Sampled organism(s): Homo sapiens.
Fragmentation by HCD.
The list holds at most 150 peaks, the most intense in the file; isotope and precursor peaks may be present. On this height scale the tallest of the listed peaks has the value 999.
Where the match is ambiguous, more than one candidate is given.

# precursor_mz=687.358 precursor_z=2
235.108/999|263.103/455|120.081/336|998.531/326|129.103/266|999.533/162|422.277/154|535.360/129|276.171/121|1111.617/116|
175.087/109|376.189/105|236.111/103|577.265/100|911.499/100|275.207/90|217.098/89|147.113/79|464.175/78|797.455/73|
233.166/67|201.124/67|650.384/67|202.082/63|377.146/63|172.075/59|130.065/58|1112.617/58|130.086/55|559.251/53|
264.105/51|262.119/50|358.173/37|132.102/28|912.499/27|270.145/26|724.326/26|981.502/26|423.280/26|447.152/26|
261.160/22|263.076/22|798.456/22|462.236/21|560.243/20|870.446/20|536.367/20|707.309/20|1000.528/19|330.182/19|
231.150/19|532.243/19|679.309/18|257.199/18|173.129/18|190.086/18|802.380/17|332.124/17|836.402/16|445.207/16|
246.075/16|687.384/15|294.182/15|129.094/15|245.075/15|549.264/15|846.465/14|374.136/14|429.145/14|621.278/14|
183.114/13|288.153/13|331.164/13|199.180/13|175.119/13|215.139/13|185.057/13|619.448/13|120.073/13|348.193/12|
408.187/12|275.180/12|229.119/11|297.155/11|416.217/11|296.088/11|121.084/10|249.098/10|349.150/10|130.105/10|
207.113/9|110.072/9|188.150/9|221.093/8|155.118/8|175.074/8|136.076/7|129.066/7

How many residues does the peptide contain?
Length: 11 residues.

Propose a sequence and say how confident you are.
DFLSNFDIFKK - almost certain

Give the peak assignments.
120.081 Imm-F, 121.084 Imm-F 13C, 129.103 y1-H2O, 130.086 y1-NH3, 130.105 y1-H2O 13C, 147.113 y1, 173.129 int LS-CO, 183.114 int LS-H2O, 201.124 int LS, 202.082 int SN, 229.119 int DI, 233.166 int FL-CO, 235.108 a2, 236.111 a2 13C, 257.199 y2-H2O, 261.160 int FL, 262.119 int NF, 263.103 b2, 264.105 b2 13C, 275.207 y2, 276.171 int FK, 348.193 a3, 349.150 int SNF, 358.173 b3-H2O, 376.189 b3, 377.146 int NFD, 422.277 y3, 423.280 y3 13C, 445.207 b4-H2O, 462.236 int FLSN, 464.175 int SNFD, 535.360 y4, 536.367 y4 13C, 549.264 a5, 559.251 b5-H2O, 577.265 b5, 650.384 y5, 707.309 b6-NH3, 724.326 b6, 797.455 y6, 798.456 y6 13C, 911.499 y7, 912.499 y7 13C, 981.502 y8-NH3, 998.531 y8, 999.533 y8 13C, 1000.528 y8 13C2, 1111.617 y9, 1112.617 y9 13C